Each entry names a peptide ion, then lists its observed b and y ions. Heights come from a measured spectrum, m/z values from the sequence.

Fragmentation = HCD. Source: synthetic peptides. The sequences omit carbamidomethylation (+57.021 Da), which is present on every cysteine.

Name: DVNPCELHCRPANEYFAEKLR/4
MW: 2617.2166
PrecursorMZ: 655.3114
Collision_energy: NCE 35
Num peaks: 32
175.119 70 y1
208.653 2 y3²⁺
215.103 84 b2
273.174 2 y4²⁺
288.203 12 y2
308.692 11 y5²⁺
329.146 18 b3
382.227 12 y6²⁺
416.298 28 y3
426.198 2 b4
463.758 6 y7²⁺
545.341 23 y4
551.944 2 y13³⁺
585.301 1 y9²⁺
597.630 16 y14³⁺
616.378 43 y5
635.325 5 y15³⁺
678.339 5 y16³⁺
731.682 26 y17³⁺
747.397 11 y12²⁺
763.446 26 y6
764.033 100 y18³⁺
802.048 16 y19³⁺
827.412 30 y13²⁺
846.865 2 b14²⁺
895.941 39 y14²⁺
926.509 8 y7
952.483 23 y15²⁺
1017.005 30 y16²⁺
1055.552 2 y8
1097.020 22 y17²⁺
1145.546 2 y18²⁺

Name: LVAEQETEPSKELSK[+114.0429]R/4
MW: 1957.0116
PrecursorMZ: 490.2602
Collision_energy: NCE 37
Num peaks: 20
175.119 18 y1
213.160 39 b2
284.197 15 b3
353.537 6 y8³⁺
413.239 9 b4
417.257 11 y2
437.759 18 y6²⁺
481.275 25 y7²⁺
504.289 46 y3
529.801 100 y8²⁺
541.298 6 b5
617.373 55 y4
644.846 10 y10²⁺
670.341 4 b6
709.368 8 y11²⁺
746.416 78 y5
773.397 5 y12²⁺
874.510 22 y6
961.543 34 y7
1058.595 27 y8

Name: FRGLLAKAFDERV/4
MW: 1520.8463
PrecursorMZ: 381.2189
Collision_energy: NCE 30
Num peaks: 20
118.086 1 y1
152.592 2 b2²⁺
181.103 2 b3²⁺
274.187 13 y2
361.198 42 b3
403.230 65 y3
429.271 8 b8²⁺
432.732 35 y7²⁺
458.933 2 y12³⁺
468.251 33 y8²⁺
474.282 76 b4
502.806 2 b9²⁺
518.257 21 y4
524.793 10 y9²⁺
587.366 4 b5
658.404 3 b6
665.325 38 y5
736.362 100 y6
864.457 10 y7
935.495 3 y8

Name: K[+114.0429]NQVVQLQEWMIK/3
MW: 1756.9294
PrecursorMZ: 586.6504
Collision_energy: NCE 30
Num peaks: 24
147.113 24 y1
243.127 3 b3²⁺
260.197 19 y2
292.661 10 b4²⁺
342.195 10 b5²⁺
357.188 10 b2
391.237 16 y3
406.225 6 b6²⁺
417.713 2 y6²⁺
462.767 3 b7²⁺
474.255 4 y7²⁺
485.247 41 b3
577.317 27 y4
584.315 100 b4
591.317 2 b9²⁺
683.383 49 b5
706.359 37 y5
811.442 36 b6
834.418 52 y6
924.526 6 b7
947.502 49 y7
1075.560 32 y8
1174.629 5 y9
1181.627 3 b9

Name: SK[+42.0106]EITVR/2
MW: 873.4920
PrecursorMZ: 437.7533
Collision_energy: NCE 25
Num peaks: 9
175.119 5 y1
258.145 37 b2
274.187 2 y2
375.235 18 y3
387.187 18 b3
394.237 16 y6²⁺
488.319 30 y4
617.362 100 y5
787.467 1 y6